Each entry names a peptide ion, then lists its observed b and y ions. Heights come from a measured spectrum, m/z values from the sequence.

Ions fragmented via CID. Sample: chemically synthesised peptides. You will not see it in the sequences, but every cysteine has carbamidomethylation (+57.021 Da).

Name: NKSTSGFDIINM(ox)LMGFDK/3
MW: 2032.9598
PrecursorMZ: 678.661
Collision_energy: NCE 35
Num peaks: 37
243.145 7 b2
262.140 24 y2
409.208 14 y3
419.190 12 b8++
429.198 5 y7++
431.225 5 b4
466.230 100 y4
475.733 24 b9++
486.220 36 y8++
518.257 19 b5
532.275 26 b10++
542.762 31 y9++
575.278 7 b6
589.296 26 b11++
597.270 55 y5
599.304 14 y10++
656.817 19 y11++
662.814 36 b12++
710.354 43 y6
719.356 21 b13++
722.347 10 b7
758.862 5 y13++
784.876 64 b14++
802.378 5 y14++
813.387 17 b15++
837.374 29 b8
852.902 5 y15++
857.390 21 y7
886.921 62 b16++
896.418 17 y16++
944.434 43 b17++
950.458 45 b9
960.466 5 y17++
971.432 88 y8
1063.542 19 b10
1084.517 31 y9
1177.585 5 b11

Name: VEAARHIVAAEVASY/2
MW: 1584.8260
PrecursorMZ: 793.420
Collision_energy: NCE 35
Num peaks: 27
269.113 3 y2
300.155 3 b3
340.150 2 y3
371.193 5 b4
389.222 2 b7++
439.219 7 y4
474.275 11 b9++
509.793 21 b10++
527.294 3 b5
568.261 3 y5
574.315 100 b11++
623.849 87 b12++
639.298 3 y6
659.367 84 b13++
664.353 5 b6
679.365 5 y13++
702.883 52 b14++
710.336 5 y7
777.437 19 b7
809.404 2 y8
876.505 38 b8
947.542 19 b9
1018.579 23 b10
1059.547 1 y10
1147.622 16 b11
1246.690 7 b12
1317.727 2 b13

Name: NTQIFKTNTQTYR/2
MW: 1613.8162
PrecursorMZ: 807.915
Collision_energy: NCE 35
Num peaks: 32
338.182 3 y2
344.156 18 b3
366.706 2 b6++
391.693 2 y6++
417.229 2 b7++
439.230 15 y3
442.217 2 y7++
457.241 16 b4
474.251 3 b8++
506.265 4 y8++
567.289 9 y4
579.799 8 y9++
588.804 3 b10++
604.309 11 b5
636.341 22 y10++
668.336 15 y5
700.370 22 y11++
720.859 8 b12++
732.404 8 b6
750.894 26 y12++
782.379 33 y6
833.452 10 b7
883.427 92 y7
947.495 6 b8
1011.522 55 y8
1048.542 2 b9
1158.590 100 y9
1176.601 2 b10
1271.674 27 y10
1277.648 1 b11
1399.733 4 y11
1440.712 2 b12

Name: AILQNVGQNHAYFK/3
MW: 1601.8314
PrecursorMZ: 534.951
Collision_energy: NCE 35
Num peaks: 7
185.128 6 b2
298.213 2 b3
426.271 1 b4
482.735 8 y8++
589.291 14 y10++
653.320 15 y11++
709.862 100 y12++

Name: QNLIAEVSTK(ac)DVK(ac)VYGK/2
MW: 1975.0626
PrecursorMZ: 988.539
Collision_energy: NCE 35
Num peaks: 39
356.193 6 b3
367.198 22 y3
466.266 15 y4
469.277 6 b4
510.790 2 y8++
540.314 4 b5
561.314 3 y9++
604.830 2 y10++
636.372 32 y5
654.364 1 y11++
669.357 7 b6
670.856 28 b12++
718.885 2 y12++
735.440 12 y6
754.404 2 y13++
768.425 15 b7
805.443 1 b14++
810.946 2 y14++
850.467 42 y7
855.457 6 b8
867.488 6 y15++
915.486 9 b16++
924.509 9 y16++
956.505 26 b9
1020.572 18 y8
1121.620 24 y9
1126.610 9 b10
1208.652 100 y10
1241.637 8 b11
1307.721 38 y11
1340.706 14 b12
1436.763 26 y12
1507.800 36 y13
1510.811 17 b13
1609.880 19 b14
1620.884 13 y14
1733.968 3 y15
1772.943 10 b15
1829.964 3 b16

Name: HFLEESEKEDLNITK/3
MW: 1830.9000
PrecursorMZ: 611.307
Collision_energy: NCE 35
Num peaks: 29
199.613 1 b3++
248.160 9 y2
285.135 27 b2
361.245 3 y3
398.219 4 b3
475.287 6 y4
480.772 13 y8++
527.261 15 b4
545.293 5 y9++
565.262 9 b9++
588.372 46 y5
622.775 14 b10++
653.330 19 y11++
656.304 20 b5
679.317 6 b11++
703.398 19 y6
717.852 12 y12++
736.339 14 b12++
743.336 7 b6
774.394 99 y13++
792.881 13 b13++
832.441 38 y7
843.404 10 b14++
847.928 100 y14++
872.378 23 b7
960.536 10 y8
1000.473 4 b8
1089.579 1 y9
1176.611 1 y10

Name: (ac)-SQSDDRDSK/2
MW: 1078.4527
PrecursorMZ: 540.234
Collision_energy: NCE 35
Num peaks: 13
234.145 47 y2
258.108 18 b2
345.140 17 b3
460.167 43 b4
467.181 54 b8++
505.273 40 y4
620.300 32 y5
731.295 11 b6
735.327 5 y6
822.359 13 y7
846.322 100 b7
933.354 3 b8
950.417 6 y8